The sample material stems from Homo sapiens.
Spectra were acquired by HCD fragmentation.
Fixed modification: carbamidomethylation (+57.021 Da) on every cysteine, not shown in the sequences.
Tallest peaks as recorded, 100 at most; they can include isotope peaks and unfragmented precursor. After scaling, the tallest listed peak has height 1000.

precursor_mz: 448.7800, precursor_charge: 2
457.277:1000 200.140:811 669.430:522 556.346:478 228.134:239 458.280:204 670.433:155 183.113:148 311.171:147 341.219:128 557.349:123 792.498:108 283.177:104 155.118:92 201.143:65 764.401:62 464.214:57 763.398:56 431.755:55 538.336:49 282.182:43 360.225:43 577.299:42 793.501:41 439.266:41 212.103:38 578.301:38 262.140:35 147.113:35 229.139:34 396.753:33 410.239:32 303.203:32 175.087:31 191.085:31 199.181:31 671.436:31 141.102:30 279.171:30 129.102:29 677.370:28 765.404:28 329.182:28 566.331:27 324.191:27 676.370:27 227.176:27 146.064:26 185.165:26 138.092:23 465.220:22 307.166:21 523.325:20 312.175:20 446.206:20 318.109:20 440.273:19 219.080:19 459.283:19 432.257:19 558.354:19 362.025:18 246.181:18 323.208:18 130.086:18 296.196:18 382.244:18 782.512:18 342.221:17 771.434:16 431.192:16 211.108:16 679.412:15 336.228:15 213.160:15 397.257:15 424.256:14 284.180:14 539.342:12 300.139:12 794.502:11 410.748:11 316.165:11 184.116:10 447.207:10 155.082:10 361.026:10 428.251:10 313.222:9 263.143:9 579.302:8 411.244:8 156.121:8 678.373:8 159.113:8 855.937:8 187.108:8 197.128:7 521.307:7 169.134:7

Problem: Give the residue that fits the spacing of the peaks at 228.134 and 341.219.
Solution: Peak-to-peak difference 113.085; matches leucine or isoleucine (L/I), residue mass 113.084.

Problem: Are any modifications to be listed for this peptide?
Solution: None to report.

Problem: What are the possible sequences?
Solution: NLIVPGGVK, 0.90

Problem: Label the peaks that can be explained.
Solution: 147.113 y(1) +K | 246.181 y(2) +V | 303.203 y(3) +G | 360.225 y(4) +G | 457.277 y(5) +P | 556.346 y(6) +V | 669.430 y(7) +I | 782.512 y(8) +L | 228.134 b(2) +NL | 341.219 b(3) +I | 129.102 y(1)-H2O | 130.086 y(1)-NH3 | 211.108 b(2)-NH3 | 323.208 b(3)-H2O | 324.191 b(3)-NH3 | 200.140 a(2) | 313.222 a(3) | 155.082 internal-PG | 169.134 internal-VP-CO | 185.165 internal-IV-CO | 197.128 internal-VP | 199.181 internal-LI-CO | 212.103 internal-PGG | 213.160 internal-IV | 227.176 internal-LI | 311.171 internal-VPGG | 201.143 a(2) iso1 | 229.139 b(2) iso1 | 312.175 internal-VPGG iso1 | 342.221 b(3) iso1 | 458.280 y(5) iso1 | 459.283 y(5) iso2 | 557.349 y(6) iso1 | 558.354 y(6) iso2 | 670.433 y(7) iso1 | 671.436 y(7) iso2

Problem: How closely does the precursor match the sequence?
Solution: The calculated m/z comes out at 448.7818, for an error of -4.1 ppm.

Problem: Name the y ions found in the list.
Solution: y1, y2, y3, y4, y5, y6, y7 and y8.

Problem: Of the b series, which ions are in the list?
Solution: b2 and b3.

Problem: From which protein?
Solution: Dihydropyrimidinase-related protein 1 (CRMP1, Q14194), residues 48 to 56 (other genes whose proteins hold it: 2).